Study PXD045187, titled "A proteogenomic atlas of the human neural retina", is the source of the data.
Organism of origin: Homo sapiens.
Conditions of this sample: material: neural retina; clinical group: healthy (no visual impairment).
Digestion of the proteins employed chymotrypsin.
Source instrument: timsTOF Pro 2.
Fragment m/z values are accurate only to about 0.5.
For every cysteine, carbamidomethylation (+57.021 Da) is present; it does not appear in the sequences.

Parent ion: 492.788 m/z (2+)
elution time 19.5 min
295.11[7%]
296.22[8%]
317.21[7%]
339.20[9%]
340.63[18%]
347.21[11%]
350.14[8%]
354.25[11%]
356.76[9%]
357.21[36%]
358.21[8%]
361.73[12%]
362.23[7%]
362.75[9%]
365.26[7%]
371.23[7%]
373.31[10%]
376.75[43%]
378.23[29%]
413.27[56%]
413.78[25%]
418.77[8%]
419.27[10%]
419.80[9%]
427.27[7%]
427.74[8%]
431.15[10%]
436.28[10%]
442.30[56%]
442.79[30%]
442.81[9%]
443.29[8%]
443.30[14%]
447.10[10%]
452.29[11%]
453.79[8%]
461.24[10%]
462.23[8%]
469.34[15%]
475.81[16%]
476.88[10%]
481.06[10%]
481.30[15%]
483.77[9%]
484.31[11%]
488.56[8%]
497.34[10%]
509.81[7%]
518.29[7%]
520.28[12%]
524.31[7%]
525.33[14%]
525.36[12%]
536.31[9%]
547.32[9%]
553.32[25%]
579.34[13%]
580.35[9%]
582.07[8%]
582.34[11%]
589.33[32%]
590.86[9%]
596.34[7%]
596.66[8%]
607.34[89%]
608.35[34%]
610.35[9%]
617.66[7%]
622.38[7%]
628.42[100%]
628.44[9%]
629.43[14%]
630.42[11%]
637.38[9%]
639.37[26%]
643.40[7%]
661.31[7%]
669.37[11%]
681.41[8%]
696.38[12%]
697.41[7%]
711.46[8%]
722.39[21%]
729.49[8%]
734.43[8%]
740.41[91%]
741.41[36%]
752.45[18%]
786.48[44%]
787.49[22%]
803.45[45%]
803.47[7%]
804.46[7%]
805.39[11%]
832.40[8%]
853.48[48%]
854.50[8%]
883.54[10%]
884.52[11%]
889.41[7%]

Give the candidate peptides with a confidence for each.
TPGTPKSAIL
Reliability: near certain

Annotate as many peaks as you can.
339.20 (b4-H2O), 357.21 (b4), 358.21 (b4 isotope), 365.26 (y7++), 442.30 (y9++), 483.77 (parent-H2O++), 582.34 (b6), 610.35 (y6-H2O), 628.42 (y6), 669.37 (b7), 711.46 (y7-H2O), 722.39 (b8-H2O), 729.49 (y7), 740.41 (b8), 741.41 (b8 isotope), 786.48 (y8), 787.49 (y8 isotope), 853.48 (b9), 854.50 (b9 isotope), 883.54 (y9)

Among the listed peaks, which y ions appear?
y6, y7, y8 and y9.

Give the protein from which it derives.
Microtubule-associated protein 2 (MAP2, P11137), residues 1628 to 1637.

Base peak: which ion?
The peak at m/z 628.42 is the ion y6, which here means the last 6 residues (PKSAIL), charge 1+.